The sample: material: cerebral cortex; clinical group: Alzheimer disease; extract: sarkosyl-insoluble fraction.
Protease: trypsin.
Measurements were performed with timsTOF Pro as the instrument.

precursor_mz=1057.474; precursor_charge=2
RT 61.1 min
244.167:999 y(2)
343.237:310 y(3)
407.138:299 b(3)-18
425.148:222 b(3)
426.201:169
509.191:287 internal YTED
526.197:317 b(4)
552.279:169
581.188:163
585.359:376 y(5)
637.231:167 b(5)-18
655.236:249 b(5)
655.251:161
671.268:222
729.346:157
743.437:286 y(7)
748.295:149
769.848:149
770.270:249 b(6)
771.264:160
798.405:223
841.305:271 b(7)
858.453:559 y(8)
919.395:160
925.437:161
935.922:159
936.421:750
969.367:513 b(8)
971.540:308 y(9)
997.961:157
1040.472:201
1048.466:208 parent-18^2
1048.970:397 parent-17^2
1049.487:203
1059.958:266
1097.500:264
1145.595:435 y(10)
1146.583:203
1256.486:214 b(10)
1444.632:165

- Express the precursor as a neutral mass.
  Take the m/z, subtract 1.00728, multiply what remains by 2, and you get 2112.933 Da.

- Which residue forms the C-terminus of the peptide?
  K, that is, lysine.

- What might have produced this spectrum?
  C(+71.04)SYTEDAQC(+71.04)IDGTIEVPK
Reliability: almost certain, 99%
Could also be: none found